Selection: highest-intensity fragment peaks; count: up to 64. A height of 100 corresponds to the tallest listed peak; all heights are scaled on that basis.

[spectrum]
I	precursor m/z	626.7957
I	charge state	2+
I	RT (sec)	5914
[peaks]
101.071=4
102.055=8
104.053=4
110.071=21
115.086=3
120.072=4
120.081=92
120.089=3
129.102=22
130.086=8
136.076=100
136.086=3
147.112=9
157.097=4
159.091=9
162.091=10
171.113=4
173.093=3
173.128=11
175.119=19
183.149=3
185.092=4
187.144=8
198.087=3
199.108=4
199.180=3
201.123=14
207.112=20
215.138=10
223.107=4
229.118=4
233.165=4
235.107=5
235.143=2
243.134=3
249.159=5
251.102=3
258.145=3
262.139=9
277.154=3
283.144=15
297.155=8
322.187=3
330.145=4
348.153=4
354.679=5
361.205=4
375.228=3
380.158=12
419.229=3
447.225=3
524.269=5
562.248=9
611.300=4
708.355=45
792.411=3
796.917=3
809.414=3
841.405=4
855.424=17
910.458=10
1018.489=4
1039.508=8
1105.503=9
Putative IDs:
* FSYFPSYVDK: 99%
PTMs: none; Chemical formula: C62H81N11O17; Monoisotopic mass: 1251.5812 Da; Precursor error: -3.5 ppm; Share of listed intensity explained: 63%; Backbone bonds with an ion: 9 of 9; From protein: Thiosulfate sulfurtransferase/rhodanese-like domain-containing protein 2 (TSTD2, Q5T7W7); Residues: 332-341; Taxon: Homo sapiens; Neutral mass: 1251.577 Da
Marked peaks:
147.112: y1
262.139: y2
361.205: y3
524.269: y4
611.300: y5
708.355: y6
354.679: y6^2
855.424: y7
1018.489: y8
1105.503: y9
235.107: b2
129.102: y1-H2O
130.086: y1-NH3
380.158: b3-H2O
207.112: a2
157.097: internal-PS-CO
185.092: internal-PS
223.107: internal-SY-CO
251.102: internal-SY
330.145: internal-PSY-H2O
348.153: internal-PSY
447.225: internal-PSYV
562.248: internal-PSYVD
120.081: imm. F
136.076: imm. Y

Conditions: Source organism: Homo sapiens. Digestion enzyme: trypsin. MS instrument: Q Exactive Plus | fragmentation: HCD.